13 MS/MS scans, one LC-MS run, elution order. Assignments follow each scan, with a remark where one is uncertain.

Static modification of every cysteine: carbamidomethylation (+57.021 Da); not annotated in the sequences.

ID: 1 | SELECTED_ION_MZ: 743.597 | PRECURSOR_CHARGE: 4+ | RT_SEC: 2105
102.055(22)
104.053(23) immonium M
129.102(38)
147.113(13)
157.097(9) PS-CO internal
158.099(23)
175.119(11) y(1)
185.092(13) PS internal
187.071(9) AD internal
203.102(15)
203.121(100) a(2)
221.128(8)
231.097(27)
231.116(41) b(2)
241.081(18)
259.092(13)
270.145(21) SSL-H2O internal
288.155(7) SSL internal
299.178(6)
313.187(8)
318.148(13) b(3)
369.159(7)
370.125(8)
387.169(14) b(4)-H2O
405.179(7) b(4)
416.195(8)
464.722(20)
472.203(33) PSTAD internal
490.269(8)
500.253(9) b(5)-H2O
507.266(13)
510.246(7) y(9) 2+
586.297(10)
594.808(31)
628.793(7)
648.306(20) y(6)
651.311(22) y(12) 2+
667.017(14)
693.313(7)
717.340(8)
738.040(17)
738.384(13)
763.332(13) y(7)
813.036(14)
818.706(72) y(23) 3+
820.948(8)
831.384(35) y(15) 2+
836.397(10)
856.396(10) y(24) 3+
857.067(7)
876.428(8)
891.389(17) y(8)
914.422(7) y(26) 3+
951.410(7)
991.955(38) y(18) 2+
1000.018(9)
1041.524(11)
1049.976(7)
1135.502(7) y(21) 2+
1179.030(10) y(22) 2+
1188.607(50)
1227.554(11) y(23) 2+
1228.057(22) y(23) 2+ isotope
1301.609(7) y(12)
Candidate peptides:
  MVSSLPSTADPSHQTMPANKQN[Deamidated]GSSNQR - 98%

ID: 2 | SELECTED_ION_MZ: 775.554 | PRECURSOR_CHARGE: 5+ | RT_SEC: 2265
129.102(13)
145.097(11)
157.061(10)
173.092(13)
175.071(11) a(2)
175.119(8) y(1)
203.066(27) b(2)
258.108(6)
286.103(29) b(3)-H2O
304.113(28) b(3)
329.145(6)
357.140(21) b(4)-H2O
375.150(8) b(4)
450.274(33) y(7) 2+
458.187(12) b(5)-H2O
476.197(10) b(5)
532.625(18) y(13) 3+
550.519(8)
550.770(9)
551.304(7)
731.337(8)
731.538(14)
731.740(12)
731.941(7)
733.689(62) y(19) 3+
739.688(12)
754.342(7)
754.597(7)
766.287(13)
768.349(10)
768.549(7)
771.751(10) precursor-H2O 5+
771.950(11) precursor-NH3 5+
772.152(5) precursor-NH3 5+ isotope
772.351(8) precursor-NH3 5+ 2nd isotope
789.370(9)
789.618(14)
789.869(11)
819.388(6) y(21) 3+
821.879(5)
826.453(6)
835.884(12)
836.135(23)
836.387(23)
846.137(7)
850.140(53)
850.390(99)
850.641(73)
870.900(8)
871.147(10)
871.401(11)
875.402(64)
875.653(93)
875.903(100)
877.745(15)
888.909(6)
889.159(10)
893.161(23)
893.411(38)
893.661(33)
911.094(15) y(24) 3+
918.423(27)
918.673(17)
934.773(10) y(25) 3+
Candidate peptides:
  SDTATGGESAGHATSSQEPSGCSDQRPAEDLNIRVER at M+1 - 90%

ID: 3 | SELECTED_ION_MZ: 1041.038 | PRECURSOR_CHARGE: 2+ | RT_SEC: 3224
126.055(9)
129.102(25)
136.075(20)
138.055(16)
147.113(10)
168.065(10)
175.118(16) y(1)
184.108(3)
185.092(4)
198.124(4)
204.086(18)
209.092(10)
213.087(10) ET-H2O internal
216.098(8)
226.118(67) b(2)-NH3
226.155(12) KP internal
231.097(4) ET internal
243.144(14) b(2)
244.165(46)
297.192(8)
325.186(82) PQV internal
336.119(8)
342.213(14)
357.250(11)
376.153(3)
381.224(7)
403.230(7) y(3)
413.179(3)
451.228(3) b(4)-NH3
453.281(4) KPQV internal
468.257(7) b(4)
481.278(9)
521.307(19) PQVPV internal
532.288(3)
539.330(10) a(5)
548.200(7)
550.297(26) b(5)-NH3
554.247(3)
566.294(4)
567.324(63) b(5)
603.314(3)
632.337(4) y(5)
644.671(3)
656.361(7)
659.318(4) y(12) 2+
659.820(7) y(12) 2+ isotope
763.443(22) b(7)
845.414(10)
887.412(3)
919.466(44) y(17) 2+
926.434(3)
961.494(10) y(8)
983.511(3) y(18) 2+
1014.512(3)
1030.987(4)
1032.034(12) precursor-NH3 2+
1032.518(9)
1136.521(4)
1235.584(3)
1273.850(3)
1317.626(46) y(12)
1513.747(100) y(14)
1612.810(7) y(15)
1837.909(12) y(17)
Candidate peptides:
  NKPQVPVPGSDISETQVER at M+1 - 90%

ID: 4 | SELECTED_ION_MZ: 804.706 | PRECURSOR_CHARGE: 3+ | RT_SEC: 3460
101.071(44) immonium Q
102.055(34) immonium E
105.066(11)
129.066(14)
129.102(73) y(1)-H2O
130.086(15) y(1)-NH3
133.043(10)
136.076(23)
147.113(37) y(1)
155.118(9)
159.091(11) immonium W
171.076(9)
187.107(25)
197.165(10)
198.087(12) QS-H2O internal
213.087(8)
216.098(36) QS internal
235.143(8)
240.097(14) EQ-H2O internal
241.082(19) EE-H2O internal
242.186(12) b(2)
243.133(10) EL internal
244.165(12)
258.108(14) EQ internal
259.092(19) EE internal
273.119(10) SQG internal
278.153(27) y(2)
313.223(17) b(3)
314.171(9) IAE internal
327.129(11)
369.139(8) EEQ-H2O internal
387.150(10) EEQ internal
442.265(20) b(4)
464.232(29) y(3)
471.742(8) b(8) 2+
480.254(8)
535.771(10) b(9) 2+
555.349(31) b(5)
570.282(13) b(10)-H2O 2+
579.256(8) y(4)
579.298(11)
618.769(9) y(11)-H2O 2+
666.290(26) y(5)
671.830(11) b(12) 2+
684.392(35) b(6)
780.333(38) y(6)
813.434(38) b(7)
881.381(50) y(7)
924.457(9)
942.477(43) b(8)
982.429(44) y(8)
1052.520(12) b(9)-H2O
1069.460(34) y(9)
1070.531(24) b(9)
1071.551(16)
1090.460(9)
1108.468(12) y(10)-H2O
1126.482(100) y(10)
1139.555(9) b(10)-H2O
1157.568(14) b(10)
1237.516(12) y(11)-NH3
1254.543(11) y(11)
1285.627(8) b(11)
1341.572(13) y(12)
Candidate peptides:
  KIAELEEEQSQGSTTNSDWMK at M+1 - 90%

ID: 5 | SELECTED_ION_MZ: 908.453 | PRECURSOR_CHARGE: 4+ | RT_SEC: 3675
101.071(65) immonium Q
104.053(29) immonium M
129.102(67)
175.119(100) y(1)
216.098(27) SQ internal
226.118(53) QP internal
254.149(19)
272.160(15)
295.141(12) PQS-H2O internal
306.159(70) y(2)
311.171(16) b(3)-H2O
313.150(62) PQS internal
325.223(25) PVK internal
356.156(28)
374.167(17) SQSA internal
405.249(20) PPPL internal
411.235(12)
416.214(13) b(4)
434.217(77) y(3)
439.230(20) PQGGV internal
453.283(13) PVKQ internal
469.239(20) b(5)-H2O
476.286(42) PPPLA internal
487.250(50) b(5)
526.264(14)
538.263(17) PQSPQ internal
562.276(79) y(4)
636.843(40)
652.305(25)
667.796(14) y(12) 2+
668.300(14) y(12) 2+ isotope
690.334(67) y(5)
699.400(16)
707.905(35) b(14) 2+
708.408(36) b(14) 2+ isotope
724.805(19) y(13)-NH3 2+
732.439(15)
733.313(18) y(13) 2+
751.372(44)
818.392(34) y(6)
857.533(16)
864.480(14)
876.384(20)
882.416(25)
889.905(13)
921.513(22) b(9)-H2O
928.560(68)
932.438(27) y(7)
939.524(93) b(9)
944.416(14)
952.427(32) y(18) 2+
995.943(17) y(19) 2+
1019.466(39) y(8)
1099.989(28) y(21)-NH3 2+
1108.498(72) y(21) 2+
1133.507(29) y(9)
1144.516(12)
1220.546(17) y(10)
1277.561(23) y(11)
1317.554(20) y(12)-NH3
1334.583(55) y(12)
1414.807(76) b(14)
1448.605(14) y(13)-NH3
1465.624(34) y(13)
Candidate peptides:
  ISQSAPVKQPPPLAPQSPQGGVMGGSNSNQQQQMR at M+1 - 90%

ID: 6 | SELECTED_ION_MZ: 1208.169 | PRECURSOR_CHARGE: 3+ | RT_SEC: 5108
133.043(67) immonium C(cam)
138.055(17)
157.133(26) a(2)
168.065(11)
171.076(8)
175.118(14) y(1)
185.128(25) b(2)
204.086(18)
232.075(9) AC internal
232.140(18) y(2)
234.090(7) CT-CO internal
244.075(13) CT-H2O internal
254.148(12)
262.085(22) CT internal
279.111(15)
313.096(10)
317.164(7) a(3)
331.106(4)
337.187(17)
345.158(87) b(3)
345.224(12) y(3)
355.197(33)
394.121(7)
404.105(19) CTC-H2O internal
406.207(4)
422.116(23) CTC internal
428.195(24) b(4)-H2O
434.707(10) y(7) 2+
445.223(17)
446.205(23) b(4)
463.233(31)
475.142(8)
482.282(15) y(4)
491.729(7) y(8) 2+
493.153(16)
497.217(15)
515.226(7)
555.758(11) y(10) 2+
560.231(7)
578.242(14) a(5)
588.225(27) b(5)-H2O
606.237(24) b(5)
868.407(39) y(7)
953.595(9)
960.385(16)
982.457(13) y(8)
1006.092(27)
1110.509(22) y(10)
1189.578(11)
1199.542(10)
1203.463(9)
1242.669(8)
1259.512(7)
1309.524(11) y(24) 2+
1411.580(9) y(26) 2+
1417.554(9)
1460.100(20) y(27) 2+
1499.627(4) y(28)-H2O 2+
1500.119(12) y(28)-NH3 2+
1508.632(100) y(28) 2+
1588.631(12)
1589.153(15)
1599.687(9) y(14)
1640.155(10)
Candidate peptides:
  AICTCPPGFTGGACDQDVDECSIGANPCEHLGR at M+1 - 90%

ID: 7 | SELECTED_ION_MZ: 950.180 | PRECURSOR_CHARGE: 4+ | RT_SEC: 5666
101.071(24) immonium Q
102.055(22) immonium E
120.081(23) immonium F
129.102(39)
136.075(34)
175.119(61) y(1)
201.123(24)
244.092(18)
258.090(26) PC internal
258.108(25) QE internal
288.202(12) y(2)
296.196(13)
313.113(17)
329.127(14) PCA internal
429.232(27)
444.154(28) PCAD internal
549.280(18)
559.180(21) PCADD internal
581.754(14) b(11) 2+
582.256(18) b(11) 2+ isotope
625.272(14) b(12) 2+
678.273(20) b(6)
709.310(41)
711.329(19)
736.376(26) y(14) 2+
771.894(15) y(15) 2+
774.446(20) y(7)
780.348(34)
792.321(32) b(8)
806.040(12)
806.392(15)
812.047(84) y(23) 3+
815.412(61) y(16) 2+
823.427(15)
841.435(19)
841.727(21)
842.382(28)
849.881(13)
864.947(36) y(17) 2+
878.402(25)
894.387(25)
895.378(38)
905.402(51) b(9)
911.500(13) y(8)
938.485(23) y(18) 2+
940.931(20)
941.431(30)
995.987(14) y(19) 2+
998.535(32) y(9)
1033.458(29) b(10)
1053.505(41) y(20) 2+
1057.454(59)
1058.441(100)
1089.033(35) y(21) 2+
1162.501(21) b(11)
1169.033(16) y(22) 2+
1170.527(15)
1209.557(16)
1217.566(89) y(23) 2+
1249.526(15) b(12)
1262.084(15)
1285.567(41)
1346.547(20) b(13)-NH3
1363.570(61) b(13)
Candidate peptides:
  KSMSEDGGLQESNPCADDFVSASTADVSHTNLGTIR at M+1 - 85%
  something unlisted - 15%

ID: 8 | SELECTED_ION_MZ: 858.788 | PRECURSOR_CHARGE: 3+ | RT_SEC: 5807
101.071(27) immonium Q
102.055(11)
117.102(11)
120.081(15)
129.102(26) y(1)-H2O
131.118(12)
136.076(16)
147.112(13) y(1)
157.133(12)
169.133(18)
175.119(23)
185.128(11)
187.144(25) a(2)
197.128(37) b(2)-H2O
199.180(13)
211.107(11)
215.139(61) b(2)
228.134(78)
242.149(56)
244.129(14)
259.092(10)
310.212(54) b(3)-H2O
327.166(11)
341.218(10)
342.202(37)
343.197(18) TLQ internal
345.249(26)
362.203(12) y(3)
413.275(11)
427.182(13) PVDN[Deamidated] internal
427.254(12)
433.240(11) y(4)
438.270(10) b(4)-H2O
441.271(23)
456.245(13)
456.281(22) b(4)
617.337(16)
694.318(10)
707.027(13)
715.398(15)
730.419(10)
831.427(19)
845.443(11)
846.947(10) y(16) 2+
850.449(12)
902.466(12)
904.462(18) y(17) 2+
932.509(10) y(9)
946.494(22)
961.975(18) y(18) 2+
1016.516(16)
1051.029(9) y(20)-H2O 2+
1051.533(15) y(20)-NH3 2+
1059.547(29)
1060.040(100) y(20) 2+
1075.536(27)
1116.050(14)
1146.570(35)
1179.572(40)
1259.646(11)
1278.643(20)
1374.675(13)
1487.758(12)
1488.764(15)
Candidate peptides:
  LTLQPVDN[Deamidated]STISLQMGTNKVASQK - 70%
  LTLQPVDNSTISLQ[Deamidated]MGTNKVASQK - 15%
The fragments leave the site open.

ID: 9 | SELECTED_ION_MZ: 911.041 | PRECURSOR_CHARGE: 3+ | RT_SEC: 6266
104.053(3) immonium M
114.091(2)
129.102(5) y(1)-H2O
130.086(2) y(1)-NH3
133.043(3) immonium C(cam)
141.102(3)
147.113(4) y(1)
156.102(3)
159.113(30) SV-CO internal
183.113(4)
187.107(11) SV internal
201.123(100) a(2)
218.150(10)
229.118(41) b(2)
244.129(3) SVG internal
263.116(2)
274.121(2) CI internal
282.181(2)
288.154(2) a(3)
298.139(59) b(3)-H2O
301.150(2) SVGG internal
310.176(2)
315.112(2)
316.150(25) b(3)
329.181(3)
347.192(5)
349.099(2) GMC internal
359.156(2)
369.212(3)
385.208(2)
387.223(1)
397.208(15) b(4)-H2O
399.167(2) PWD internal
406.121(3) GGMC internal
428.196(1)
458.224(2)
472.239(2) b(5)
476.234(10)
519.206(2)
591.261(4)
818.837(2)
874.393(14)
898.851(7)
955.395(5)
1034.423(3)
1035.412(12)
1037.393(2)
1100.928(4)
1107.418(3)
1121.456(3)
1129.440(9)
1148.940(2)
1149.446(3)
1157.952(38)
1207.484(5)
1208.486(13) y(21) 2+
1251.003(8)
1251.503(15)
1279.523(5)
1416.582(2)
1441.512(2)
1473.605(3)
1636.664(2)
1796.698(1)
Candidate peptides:
  DISVGGMCICYGHASSCPWDETTK - 60%
  something unlisted - 40%

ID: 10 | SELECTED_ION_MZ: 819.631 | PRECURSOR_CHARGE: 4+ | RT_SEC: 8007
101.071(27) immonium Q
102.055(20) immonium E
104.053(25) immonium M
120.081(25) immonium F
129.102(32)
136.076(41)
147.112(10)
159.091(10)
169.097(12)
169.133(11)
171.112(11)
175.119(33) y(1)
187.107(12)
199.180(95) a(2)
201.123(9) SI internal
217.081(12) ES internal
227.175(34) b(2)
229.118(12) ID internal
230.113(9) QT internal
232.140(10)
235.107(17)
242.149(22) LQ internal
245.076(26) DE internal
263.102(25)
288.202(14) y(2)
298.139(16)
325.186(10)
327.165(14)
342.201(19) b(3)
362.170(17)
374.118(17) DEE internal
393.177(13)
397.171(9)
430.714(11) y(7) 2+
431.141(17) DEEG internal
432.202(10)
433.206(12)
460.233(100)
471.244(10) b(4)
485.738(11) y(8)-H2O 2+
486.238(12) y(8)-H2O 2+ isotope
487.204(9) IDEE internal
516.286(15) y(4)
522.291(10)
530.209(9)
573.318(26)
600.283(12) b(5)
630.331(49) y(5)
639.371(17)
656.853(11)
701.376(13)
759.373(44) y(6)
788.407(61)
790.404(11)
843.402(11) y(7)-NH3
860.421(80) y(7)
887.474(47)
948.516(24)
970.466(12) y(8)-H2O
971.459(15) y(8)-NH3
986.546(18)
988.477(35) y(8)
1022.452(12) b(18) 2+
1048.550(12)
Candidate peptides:
  IIDEEGVESINDMFHENAMLQTENNNLR - 90%

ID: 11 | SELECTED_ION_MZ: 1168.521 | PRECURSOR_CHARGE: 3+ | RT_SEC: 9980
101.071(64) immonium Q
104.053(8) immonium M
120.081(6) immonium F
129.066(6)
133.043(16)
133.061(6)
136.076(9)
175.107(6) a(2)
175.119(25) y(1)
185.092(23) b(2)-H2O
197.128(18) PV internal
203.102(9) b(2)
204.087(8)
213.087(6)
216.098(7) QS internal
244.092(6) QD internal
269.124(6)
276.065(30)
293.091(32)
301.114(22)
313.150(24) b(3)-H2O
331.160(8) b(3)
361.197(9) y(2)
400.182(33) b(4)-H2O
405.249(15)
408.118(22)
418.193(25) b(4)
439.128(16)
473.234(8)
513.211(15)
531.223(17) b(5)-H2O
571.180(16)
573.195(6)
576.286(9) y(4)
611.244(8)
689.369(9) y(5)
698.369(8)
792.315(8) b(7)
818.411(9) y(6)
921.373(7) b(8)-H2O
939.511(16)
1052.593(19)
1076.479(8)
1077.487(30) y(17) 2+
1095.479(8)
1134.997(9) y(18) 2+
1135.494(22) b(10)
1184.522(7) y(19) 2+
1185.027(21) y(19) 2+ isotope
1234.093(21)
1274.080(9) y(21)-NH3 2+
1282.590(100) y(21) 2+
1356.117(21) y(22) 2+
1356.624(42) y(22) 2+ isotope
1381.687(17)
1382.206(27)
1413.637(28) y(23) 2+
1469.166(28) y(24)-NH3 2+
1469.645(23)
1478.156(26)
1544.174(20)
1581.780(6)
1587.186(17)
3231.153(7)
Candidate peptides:
  TTQSMQDFPVVDSEEEAEEEFQKELSQWR at M+1 - 85%
  TTQSMQ[Deamidated]DFPVVDSEEEAEEEFQKELSQWR - 5%
Either deamidation, or the instrument picked a heavier isotope.

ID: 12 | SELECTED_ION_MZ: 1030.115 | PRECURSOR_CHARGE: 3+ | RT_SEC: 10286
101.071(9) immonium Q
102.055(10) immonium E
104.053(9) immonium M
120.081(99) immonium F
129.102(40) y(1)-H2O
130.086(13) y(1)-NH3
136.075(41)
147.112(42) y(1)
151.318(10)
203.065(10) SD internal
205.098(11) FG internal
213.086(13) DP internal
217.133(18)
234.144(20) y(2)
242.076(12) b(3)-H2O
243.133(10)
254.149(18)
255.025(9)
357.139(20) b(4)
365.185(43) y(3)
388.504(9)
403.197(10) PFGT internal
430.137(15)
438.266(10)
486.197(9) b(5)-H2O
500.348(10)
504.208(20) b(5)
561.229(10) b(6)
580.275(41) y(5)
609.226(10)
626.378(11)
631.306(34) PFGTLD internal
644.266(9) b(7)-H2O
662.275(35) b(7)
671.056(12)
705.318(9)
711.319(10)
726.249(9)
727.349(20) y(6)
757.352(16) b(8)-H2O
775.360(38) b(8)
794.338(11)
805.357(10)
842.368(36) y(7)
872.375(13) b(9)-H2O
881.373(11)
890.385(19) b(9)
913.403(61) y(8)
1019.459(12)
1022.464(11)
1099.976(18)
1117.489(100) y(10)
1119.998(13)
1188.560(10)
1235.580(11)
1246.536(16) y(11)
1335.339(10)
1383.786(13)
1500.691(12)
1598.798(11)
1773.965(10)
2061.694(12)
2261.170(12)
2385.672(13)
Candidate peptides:
  GSDPFGTLDPFGSGSFNSAEGFADFSQMSK at M+1 - 60%
  GSDPFGTLDPFGSGSFN[Deamidated]SAEGFADFSQMSK - 30%
Either deamidation, or the instrument picked a heavier isotope.

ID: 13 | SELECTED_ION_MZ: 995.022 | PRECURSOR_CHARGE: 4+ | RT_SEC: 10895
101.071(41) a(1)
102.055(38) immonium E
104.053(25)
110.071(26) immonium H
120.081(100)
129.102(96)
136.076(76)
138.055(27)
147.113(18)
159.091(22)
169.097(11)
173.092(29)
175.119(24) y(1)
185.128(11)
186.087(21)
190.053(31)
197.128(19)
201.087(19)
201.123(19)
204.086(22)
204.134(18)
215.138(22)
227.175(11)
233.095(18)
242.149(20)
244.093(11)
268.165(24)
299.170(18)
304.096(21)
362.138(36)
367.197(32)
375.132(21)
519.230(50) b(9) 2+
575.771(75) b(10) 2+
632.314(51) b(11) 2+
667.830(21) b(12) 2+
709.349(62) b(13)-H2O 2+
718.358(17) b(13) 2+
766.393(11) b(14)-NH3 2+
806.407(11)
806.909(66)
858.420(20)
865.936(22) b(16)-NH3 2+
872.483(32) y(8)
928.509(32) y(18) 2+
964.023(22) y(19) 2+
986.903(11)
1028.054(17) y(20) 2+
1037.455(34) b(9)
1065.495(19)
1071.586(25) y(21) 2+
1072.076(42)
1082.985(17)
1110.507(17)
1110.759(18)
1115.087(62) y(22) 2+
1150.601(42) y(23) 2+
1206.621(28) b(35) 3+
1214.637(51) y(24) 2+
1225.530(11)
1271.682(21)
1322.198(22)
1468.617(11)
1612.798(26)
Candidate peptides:
  QVHDEEVAELLATLQASSQAAAEVDVTVAKPDLTSALR at M+1 - 90%

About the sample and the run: The sample originates from Homo sapiens. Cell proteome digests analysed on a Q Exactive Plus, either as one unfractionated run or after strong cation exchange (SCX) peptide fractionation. Sample conditions: method: strong cation exchange fractionation; extract: strong cation exchange peptide fraction; fraction: SCX fraction 4. The digest was prepared with trypsin. Ion dissociation was performed by HCD.